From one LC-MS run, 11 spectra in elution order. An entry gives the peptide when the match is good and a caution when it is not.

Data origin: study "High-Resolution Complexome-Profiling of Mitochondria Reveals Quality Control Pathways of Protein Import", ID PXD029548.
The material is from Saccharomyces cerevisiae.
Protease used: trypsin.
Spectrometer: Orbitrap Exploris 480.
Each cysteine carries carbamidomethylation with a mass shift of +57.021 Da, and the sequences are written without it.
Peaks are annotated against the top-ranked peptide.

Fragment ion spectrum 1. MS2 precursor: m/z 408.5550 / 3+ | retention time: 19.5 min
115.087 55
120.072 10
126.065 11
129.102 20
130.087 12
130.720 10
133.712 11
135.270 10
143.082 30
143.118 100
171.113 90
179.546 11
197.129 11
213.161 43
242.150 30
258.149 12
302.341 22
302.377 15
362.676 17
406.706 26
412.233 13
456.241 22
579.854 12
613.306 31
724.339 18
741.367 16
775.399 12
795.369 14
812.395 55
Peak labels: 412.233 is y3+, 613.306 is y5+, 741.367 is y6+, 812.395 is y7+, 406.706 is y7++, 456.241 is y8++, 143.082 is b2+, 242.150 is b3+, 129.102 is y1-H2O+, 130.087 is y1-NH3+, 258.149 is y2-NH3+, 724.339 is y6-NH3+, 362.676 is y6-NH3++, 795.369 is y7-NH3+, 115.087 is a2+, 143.118 is internal AV-CO, 171.113 is internal AV
Suggested sequence: AAVAVAQSNHQK (99%)
Calculated mass: 1222.6418 Da; Mass error: +1.1 ppm

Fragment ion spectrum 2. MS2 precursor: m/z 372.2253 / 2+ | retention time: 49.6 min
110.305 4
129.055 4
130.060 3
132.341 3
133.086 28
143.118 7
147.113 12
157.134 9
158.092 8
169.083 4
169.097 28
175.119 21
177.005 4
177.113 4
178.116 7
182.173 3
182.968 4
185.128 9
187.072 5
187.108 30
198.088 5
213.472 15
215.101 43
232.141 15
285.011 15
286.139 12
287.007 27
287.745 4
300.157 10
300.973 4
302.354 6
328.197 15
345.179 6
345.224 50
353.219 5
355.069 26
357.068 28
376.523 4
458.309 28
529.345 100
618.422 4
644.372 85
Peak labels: 175.119 is y1+, 232.141 is y2+, 345.224 is y3+, 458.309 is y4+, 529.345 is y5+, 644.372 is y6+, 215.101 is b2+, 286.139 is b3+, 158.092 is y1-NH3+, 328.197 is y3-NH3+, 187.108 is a2+, 157.134 is internal AL-CO, 185.128 is internal AL, 187.072 is internal DA, 300.157 is internal DAL
Suggested sequence: VDALLGR (99%)
Calculated mass: 742.4337 Da; Mass error: +3.1 ppm

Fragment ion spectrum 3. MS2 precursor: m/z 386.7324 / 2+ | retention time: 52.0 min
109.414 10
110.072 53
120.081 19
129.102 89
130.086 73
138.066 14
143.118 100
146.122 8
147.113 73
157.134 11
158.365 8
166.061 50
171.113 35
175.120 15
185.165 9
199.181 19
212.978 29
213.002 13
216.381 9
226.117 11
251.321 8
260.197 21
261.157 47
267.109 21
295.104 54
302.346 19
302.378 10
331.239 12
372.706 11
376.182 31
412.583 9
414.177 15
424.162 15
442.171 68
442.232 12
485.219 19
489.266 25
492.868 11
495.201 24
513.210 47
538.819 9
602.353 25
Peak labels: 147.113 is y1+, 261.157 is y2+, 376.182 is y3+, 489.266 is y4+, 602.353 is y5+, 171.113 is b2+, 129.102 is y1-H2O+, 130.086 is y1-NH3+, 143.118 is a2+
Suggested sequence: GLLIDNK (95%)
Calculated mass: 771.4491 Da; Mass error: +1.5 ppm

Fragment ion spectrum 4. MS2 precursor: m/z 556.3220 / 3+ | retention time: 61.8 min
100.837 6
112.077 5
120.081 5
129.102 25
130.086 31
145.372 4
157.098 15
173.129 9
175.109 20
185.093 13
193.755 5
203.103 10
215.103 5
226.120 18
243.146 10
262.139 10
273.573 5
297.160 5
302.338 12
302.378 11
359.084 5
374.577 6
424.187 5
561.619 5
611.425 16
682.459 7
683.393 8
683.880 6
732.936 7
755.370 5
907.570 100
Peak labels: 611.425 is y5+, 682.459 is y6+, 907.570 is y8+, 683.393 is y12++, 732.936 is y13++, 203.103 is b2+, 185.093 is b2-H2O+, 175.109 is a2+, 215.103 is internal VD, 226.120 is internal PQ, 243.146 is internal NK
Suggested sequence: TTVDTNKPQAPIILR (90%)
Calculated mass: 1665.9414 Da; Mass error: +1.7 ppm

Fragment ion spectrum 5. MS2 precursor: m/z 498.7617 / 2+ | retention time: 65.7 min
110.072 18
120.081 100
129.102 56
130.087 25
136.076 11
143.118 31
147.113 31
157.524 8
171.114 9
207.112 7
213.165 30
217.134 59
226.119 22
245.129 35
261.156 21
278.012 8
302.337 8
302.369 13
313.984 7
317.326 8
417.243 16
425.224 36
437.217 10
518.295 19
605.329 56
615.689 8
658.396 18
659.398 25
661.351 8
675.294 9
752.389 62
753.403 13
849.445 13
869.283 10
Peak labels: 147.113 is y1+, 261.156 is y2+, 417.243 is y4+, 518.295 is y5+, 605.329 is y6+, 752.389 is y7+, 849.445 is y8+, 425.224 is y8++, 245.129 is b2+, 129.102 is y1-H2O+, 130.087 is y1-NH3+, 217.134 is a2+, 120.081 is F immonium
Suggested sequence: FPFSTGVNK (99%)
Calculated mass: 995.5076 Da; Mass error: +1.2 ppm

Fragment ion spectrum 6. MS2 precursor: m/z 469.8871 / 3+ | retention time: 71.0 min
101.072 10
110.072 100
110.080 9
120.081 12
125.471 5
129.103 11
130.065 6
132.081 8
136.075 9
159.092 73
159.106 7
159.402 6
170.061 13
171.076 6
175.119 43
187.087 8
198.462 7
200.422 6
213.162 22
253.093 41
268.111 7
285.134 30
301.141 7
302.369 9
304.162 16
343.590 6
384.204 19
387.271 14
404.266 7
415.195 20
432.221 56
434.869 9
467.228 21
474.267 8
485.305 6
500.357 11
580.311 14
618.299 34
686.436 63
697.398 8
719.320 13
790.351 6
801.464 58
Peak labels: 175.119 is y1+, 304.162 is y2+, 432.221 is y3+, 618.299 is y4+, 285.134 is b2+, 384.204 is b3+, 719.320 is b6+, 790.351 is b7+, 415.195 is y3-NH3+, 301.141 is y4-NH3++, 101.072 is Q immonium, 110.072 is H immonium, 120.081 is F immonium, 136.075 is Y immonium, 159.092 is W immonium
Suggested sequence: FHVGYDAWQER (99%)
Calculated mass: 1406.6367 Da; Mass error: +1.9 ppm
Likely co-fragmented peptide: HDWIVLR (2+), giving 253.093 is b2+, 387.271 is y3+, 500.357 is y4+, 686.436 is y5+, 801.464 is y6+

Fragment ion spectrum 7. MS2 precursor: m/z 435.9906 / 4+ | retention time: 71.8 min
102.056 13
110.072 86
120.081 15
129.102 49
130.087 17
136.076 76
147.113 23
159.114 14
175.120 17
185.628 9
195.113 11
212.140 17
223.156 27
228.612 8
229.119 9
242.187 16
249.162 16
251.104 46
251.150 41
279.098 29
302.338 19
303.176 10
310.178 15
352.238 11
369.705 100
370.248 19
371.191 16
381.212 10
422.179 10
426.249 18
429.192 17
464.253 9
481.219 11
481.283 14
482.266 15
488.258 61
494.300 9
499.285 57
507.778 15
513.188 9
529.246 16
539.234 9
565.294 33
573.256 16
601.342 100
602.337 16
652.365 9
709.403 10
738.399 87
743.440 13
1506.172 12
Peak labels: 175.120 is y1+, 303.176 is y2+, 488.258 is y4+, 601.342 is y5+, 738.399 is y6+, 369.705 is y6++, 426.249 is y7++, 507.778 is y8++, 565.294 is y9++, 242.187 is b2+, 370.248 is b3+, 185.628 is b3++, 499.285 is b4+, 352.238 is b3-H2O+, 481.283 is b4-H2O+, 482.266 is b4-NH3+, 223.156 is internal IH-CO, 229.119 is internal LD, 251.104 is internal DY-CO, 251.150 is internal IH, 279.098 is internal DY, 371.191 is internal LQE, 102.056 is E immonium, 110.072 is H immonium, 136.076 is Y immonium
Suggested sequence: KLQELDYIHLNAQR (99%)
Calculated mass: 1739.9319 Da; Mass error: +0.8 ppm

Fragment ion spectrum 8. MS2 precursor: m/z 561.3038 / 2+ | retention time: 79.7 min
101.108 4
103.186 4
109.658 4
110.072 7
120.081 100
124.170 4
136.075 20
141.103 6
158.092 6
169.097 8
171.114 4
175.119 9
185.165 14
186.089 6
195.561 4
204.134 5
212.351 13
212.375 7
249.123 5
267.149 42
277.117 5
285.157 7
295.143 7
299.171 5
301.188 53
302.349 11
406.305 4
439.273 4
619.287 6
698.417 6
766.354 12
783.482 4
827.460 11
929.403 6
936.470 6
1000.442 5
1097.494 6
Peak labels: 204.134 is y2+, 301.188 is y3+, 698.417 is y7+, 827.460 is y8+, 295.143 is b2+, 267.149 is a2+, 249.123 is internal FE-CO, 277.117 is internal FE, 299.171 is internal ALN, 101.108 is K immonium, 120.081 is F immonium
Suggested sequence: FFEALNVPGK (90%)
Calculated mass: 1120.5917 Da; Mass error: +1.2 ppm

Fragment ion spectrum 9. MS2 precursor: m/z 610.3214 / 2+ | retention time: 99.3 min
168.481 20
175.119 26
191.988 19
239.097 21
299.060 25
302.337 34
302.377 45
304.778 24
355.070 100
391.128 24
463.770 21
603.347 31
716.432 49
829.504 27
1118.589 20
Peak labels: 175.119 is y1+, 603.347 is y5+, 716.432 is y6+, 829.504 is y7+, 391.128 is b3+
Suggested sequence: M[Oxidation]DQLLSDLLR (90%)
Calculated mass: 1218.6278 Da; Mass error: +0.3 ppm

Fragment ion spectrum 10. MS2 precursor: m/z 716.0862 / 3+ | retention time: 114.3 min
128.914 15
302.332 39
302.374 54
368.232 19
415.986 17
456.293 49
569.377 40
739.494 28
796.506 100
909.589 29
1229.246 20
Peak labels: 456.293 is y4+, 569.377 is y5+, 796.506 is y8+, 909.589 is y9+, 368.232 is y3-NH3+
Suggested sequence: ALEGANLGVPMAILGGILAPLR (60%)

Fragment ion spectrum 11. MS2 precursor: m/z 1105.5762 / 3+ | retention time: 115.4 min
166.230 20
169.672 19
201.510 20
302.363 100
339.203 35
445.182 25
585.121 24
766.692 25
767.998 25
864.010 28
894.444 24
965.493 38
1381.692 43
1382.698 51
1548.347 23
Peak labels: 894.444 is y7+, 965.493 is y8+, 1381.692 is y12+, 339.203 is internal PLQ, 1382.698 is y12+ iso1
Suggested sequence: YSIIVAATASEAAPLQYLAPFTAASIGEWFR (60%)